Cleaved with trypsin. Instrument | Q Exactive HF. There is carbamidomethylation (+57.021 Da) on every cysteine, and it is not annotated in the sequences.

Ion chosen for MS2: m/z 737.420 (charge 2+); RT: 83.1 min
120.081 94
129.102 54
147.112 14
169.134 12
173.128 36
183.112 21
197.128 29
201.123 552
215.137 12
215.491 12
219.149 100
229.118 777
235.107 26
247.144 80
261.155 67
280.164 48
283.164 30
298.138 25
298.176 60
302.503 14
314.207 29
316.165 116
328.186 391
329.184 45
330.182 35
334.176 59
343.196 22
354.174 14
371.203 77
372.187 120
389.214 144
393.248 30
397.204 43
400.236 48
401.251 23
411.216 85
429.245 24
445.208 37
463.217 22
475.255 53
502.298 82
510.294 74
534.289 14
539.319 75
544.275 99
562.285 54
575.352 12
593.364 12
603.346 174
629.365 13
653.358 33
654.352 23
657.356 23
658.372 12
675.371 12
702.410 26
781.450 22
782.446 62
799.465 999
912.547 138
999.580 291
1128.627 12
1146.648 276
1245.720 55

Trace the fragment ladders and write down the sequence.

The precursor at m/z 737.420 with charge 2+ has a neutral mass of 1472.825 Da.

y ladder as read from the C-terminus, with water plus a proton (19.018) as the base:
y1 147.112: +128.094 = K
y2 261.155: +114.043 = N
y3 389.214: +128.059 = Q
y4 502.298: +113.084 = L/I
y5 603.346: +101.048 = T
y6 702.410: +99.064 = V
y7 799.465: +97.055 = P
y8 912.547: +113.082 = L/I
y9 999.580: +87.033 = S
y10 1146.648: +147.068 = F
y11 1245.720: +99.072 = V
Beyond the last y ion, up to the whole peptide (MH+): 228.11 = perhaps D + L/I, or E + V, or M + P (order unknown)

Reading from the N-terminal end, the b series starts at a proton (1.007):
b2 229.118: +228.111 = perhaps D + L/I, or E + V, or M + P (order unknown)
b3 328.186: +99.068 = V
b4 475.255: +147.069 = F
b5 562.285: +87.030 = S
b6 675.371: +113.086 = L/I

That gives [gap 228.111]VFSLPVTLQNK; these steps do not settle the rest. L is written for L/I.

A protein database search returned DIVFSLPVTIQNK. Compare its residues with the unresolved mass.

228.111 Da is DI, whose residues add up to 228.111.
Peptide mass: 1472.824 Da (calculated).

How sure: 99%
Ion assignments:
147.112  y1 +K
261.155  y2 +N
389.214  y3 +Q
502.298  y4 +I
603.346  y5 +T
702.410  y6 +V
799.465  y7 +P
400.236  y7 2+
912.547  y8 +L
999.580  y9 +S
1146.648  y10 +F
1245.720  y11 +V
229.118  b2 +DI
328.186  b3 +V
475.255  b4 +F
562.285  b5 +S
675.371  b6 +L
129.102  y1-H2O
371.203  y3-H2O
372.187  y3-NH3
343.196  y6-NH3 2+
781.450  y7-H2O
782.446  y7-NH3
544.275  b5-H2O
657.356  b6-H2O
201.123  a2
534.289  a5
169.134  internal PV-CO
197.128  internal PV
215.137  internal TI
219.149  internal VF-CO
235.107  internal FS
247.144  internal VF
280.164  internal SLP-H2O
298.176  internal SLP
314.207  internal VTI
316.165  internal VFS-H2O
334.176  internal VFS
539.319  internal PVTIQ
653.358  internal PVTIQN
120.081  immonium F